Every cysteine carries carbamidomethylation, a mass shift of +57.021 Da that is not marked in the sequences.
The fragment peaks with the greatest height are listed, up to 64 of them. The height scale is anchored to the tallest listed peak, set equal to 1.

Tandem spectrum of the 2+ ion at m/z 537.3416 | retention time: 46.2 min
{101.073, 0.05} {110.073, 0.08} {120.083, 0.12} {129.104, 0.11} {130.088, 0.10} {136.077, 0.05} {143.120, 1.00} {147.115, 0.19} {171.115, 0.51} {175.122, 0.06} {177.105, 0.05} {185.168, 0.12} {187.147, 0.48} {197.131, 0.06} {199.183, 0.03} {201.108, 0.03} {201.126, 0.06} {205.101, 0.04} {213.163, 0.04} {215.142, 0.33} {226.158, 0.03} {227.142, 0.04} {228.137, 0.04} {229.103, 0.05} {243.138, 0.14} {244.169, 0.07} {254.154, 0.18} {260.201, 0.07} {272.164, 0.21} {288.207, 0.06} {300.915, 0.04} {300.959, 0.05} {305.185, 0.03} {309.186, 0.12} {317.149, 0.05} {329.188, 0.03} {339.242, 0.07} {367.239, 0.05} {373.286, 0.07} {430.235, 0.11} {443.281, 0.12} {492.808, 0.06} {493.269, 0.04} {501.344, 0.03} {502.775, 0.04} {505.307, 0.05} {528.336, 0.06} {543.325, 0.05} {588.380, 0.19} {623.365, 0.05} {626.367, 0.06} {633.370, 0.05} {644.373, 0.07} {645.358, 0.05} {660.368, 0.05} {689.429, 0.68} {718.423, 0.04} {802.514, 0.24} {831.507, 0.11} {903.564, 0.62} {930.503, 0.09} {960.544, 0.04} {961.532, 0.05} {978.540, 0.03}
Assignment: AVTLTSQLIK [high]
Modified residues: none; Chemical formula: C48H88N12O15; Precursor error: +18.1 ppm; Explained intensity: 72%; Backbone bonds with an ion: 8 of 9; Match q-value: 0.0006; From protein: Coenzyme A biosynthesis bifunctional protein CoaBC (coaBC, A0A2X0R907); Residues: 19-28; Residues whose order the peaks leave open: A1-V2
Annotation: 147.115 [y1] | 260.201 [y2] | 373.286 [y3] | 501.344 [y4] | 588.380 [y5] | 689.429 [y6] | 802.514 [y7] | 903.564 [y8] | 171.115 [b2] | 272.164 [b3] | 129.104 [y1-H2O] | 130.088 [y1-NH3] | 443.281 [y8-H2O++] | 254.154 [b3-H2O] | 367.239 [b4-H2O] | 143.120 [a2] | 244.169 [a3] | 528.336 [parent-H2O++] | 187.147 [internal TL-CO] | 197.131 [internal TL-H2O] | 201.126 [internal VT] | 215.142 [internal TL] | 317.149 [internal TSQ] | 329.188 [internal SQL] | 430.235 [internal LTSQ] | 101.073 [immonium Q]

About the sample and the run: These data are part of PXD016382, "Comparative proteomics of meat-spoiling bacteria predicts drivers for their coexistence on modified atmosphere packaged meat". The sample: material: bacterial cells; medium: meat simulation medium; time: exponential growth phase. The protease used was trypsin. The spectra come from Q Exactive HF-X, and fragmentation was by HCD.